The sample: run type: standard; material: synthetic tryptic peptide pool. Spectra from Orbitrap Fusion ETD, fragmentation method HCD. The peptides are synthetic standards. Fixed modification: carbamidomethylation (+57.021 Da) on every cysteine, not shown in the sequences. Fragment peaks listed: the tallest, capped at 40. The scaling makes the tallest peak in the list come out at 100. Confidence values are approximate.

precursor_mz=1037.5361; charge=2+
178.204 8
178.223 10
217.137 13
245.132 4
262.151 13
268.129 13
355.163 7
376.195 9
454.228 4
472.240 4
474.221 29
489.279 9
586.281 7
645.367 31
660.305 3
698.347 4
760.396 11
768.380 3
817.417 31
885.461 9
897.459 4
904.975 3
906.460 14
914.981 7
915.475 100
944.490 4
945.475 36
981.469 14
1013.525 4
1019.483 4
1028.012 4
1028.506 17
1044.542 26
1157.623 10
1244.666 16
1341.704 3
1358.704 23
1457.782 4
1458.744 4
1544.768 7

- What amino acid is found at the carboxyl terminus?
  That is arginine (R).

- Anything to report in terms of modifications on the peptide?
  Yes, specifically deamidation on N14.

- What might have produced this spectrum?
  MLPSTSVNSLVQGN(deam)GVLNSR (99%)

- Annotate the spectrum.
  915.475 [y18++] | 945.475 [y9] | 817.417 [y8] | 645.367 [y6] | 1044.542 [y10] | 1358.704 [y13] | 1244.666 [y12] | 906.460 [y18-H2O++] | 217.137 [a2] | 262.151 [y2] | 760.396 [y7] | 1157.623 [y11] | 376.195 [y3] | 489.279 [y4] | 586.281 [int(PSTSVN)] | 472.240 [int(PSTSV)] | 245.132 [b2] | 1457.782 [y14] | 698.347 [b7-H2O]

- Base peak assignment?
  The ion y18++ accounts for m/z 915.475: the last 18 residues (PSTSVNSLVQGNGVLNSR), charge 2+.

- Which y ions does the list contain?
  y2, y3, y4, y6, y7, y8, y9, y10, y11, y12, y13, y14 and y18.

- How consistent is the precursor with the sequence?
  Calculation gives m/z 1037.5335, hence an error of +2.5 ppm.

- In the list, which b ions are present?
  b2.